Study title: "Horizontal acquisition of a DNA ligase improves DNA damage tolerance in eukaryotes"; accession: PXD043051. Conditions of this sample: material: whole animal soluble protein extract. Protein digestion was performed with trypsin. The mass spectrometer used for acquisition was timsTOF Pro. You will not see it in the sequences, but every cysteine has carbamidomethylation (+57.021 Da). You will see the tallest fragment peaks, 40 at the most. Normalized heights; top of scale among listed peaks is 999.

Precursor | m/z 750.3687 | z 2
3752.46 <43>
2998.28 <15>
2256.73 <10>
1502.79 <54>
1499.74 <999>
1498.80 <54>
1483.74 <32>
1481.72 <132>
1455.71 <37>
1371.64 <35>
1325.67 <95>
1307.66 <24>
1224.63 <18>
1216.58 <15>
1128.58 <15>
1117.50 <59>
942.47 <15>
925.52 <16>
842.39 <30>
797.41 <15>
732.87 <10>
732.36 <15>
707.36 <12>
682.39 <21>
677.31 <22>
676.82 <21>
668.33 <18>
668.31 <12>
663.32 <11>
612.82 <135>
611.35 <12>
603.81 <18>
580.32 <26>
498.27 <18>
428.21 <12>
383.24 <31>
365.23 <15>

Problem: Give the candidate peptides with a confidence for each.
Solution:
* SSTPSDKDALDVHK, probability 0.99

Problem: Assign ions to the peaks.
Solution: 365.23 y3-H2O+, 383.24 y3+, 428.21 internal PSDK, 498.27 y4+, 603.81 y11-H2O++, 611.35 y5+, 612.82 y11++, 668.31 b13-H2O++, 677.31 b13++, 682.39 y6+, 797.41 y7+, 925.52 y8+, 1117.50 b11+, 1216.58 b12+, 1224.63 y11+, 1307.66 y12-H2O+, 1325.67 y12+, 1499.74 precursor+

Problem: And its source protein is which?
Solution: BRO1 domain-containing protein (EDS130_LOCUS3707, A0A813RCR8, Adineta ricciae), residues 137 to 150; the same sequence is also encoded elsewhere (other genes: 2).

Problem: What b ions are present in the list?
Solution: b11, b12 and b13.

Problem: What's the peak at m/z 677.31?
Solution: The peak at m/z 677.31 is b13++: the first 13 residues (SSTPSDKDALDVH), charge 2+.